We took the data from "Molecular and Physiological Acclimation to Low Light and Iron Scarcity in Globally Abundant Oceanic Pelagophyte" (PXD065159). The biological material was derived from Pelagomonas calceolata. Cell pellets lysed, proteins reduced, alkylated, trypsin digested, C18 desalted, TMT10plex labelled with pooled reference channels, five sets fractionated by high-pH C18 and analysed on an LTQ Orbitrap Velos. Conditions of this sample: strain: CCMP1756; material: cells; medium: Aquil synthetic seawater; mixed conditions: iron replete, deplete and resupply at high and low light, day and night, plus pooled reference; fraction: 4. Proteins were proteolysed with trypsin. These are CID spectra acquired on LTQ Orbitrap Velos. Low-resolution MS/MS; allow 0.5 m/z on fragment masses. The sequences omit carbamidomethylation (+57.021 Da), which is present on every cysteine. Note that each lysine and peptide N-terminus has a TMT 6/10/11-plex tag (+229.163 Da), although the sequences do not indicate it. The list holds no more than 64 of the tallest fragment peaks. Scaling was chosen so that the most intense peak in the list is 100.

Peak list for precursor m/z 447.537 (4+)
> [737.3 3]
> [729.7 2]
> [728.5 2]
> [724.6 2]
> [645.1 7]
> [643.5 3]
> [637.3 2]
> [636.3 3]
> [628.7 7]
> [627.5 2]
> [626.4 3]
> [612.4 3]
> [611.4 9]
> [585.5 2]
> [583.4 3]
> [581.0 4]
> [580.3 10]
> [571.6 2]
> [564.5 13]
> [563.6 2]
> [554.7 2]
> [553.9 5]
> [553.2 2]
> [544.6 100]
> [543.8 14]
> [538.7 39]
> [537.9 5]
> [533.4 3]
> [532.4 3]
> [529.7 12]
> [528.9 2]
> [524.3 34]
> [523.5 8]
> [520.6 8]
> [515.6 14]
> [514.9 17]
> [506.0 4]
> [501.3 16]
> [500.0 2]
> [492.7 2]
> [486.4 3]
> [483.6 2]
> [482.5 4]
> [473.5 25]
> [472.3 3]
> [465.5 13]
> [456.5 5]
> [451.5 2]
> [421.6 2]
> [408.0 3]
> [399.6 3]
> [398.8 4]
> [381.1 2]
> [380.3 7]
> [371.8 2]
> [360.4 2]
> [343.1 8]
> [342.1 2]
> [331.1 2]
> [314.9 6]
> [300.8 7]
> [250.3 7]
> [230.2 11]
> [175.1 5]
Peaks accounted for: 175.1 (y1+); 343.1 (b1+); 465.5 (b6++); 473.5 (y6++); 514.9 (b7++ or y7-H2O++); 524.3 (y7++); 532.4 (y2+); 538.7 (b10+++); 564.5 (b8++); 580.3 (y8++); 611.4 (b3-NH3+); 612.4 (b3-NH3+ isotope)
Possible peptides:
1. IRELTSVVQKR: 99%
Formula: C73[13C]8H145N21[15N]2O21
Monoisotopic mass: 1786.1194 Da
Bonds covered: 8 of 10
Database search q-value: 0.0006
Protein: 40S ribosomal protein S3 (PCAL00307_LOCUS21787, A0A7S4EDU1)
Species: Pelagomonas calceolata
Observed mass: 1786.119 Da
Stretches of unproven order: R2-E3